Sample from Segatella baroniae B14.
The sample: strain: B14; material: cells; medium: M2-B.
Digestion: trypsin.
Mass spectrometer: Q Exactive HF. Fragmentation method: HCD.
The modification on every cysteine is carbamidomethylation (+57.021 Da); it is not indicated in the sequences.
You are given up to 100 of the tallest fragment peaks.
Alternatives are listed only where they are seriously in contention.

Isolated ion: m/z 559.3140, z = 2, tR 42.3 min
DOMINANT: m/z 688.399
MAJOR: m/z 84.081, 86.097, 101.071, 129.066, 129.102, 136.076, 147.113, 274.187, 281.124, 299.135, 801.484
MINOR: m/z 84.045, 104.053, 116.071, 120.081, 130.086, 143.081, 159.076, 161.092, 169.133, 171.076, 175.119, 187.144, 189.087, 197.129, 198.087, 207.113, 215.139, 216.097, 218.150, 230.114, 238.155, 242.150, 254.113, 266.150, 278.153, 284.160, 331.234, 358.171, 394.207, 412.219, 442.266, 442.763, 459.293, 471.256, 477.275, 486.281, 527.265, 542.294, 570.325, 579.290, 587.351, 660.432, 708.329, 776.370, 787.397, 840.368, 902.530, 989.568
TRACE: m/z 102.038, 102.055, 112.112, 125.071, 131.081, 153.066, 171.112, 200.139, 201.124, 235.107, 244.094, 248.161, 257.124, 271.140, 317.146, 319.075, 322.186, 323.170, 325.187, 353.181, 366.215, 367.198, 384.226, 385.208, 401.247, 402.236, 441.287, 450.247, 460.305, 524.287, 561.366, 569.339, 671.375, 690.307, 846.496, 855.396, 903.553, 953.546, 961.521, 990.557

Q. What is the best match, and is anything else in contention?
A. GASTITQQLAK (prob. 0.99)

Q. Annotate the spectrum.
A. y1 147.113; y2 218.150; y3 331.234; y4 459.293; y5 587.351; y6 688.399; y7 801.484; y7++ 401.247; y8 902.530; y9 989.568; b2 129.066; b3 216.097; b4 317.146; b8 787.397; y1-H2O 129.102; y1-NH3 130.086; y2-H2O 200.139; y2-NH3 201.124; y4-NH3 442.266; y5-NH3 570.325; y6-NH3 671.375; y8-H2O++ 442.763; y9-H2O++ 486.281; b3-H2O 198.087; b4-H2O 299.135; b5-H2O 412.219; a2 101.071; int(AS-CO) 131.081; int(AS) 159.076; int(ST-CO) 161.092; int(ST-H2O) 171.076; int(TI-CO) 187.144; int(ST) 189.087; int(TI-H2O) 197.129; int(TI) 215.139; int(TQ) 230.114; int(QL) 242.150; int(QQ) 257.124; int(TQQ) 358.171; int(ITQQ) 471.256; Q-NH3 immonium 84.045; K-NH3 immonium 84.081; L/I immonium 86.097

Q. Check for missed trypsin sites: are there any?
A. None.

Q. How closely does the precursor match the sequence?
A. Computed m/z 559.3142, giving -0.4 ppm error.

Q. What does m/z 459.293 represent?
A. m/z 459.293 = y4; the last 4 residues (QLAK), charge 1+.

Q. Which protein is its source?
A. Penicillin-binding protein 1 (ponA_2, D8DWV5), residues 149 to 159.